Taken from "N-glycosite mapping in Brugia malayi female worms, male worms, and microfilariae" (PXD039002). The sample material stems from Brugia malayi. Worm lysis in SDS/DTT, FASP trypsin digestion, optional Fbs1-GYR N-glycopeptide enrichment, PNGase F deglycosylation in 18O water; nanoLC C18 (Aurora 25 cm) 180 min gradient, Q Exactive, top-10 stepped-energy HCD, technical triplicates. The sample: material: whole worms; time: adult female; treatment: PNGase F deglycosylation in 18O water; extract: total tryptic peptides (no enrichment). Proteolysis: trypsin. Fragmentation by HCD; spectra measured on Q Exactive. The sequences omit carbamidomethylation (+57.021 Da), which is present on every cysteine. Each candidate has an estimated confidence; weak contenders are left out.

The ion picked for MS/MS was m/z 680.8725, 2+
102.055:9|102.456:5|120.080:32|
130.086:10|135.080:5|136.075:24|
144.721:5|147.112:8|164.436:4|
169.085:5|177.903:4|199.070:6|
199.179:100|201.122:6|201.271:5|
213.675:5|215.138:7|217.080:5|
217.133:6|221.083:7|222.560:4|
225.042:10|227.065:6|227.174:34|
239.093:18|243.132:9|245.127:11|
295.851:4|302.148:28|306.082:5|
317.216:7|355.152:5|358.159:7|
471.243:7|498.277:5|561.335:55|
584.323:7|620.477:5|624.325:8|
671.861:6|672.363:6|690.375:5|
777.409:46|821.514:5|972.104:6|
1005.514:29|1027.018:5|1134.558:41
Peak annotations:
y1: 147.112
y3: 317.216
y5: 561.335
y6: 690.375
y7: 777.409
y9: 1005.514
y10: 1134.558
y11^2: 624.325
b2: 227.174
b4: 471.243
b5: 584.323
y1-NH3: 130.086
a2: 199.179
precursor-H2O^2: 671.861
internal SE-H2O: 199.070
internal LS: 201.122
internal LE-CO: 215.138
internal SE: 217.080
internal PF-CO: 217.133
internal LE: 243.132
internal PF: 245.127
internal PFG: 302.148
internal LED: 358.159
Imm-E: 102.055
Imm-F: 120.080
precursor-H2O^2 13C: 672.363
Candidate: LLEDLSEPFGLK
Assignment confidence: 0.99
PTMs: none
Precursor error: +1.4 ppm
Intensity explained: 77%
Protein match: Caprin-1 dimerization domain-containing protein (Bm10489, A0A7I4K3Y6)
Location: 148-159
Order taken from the database: P8-F9, G10-L11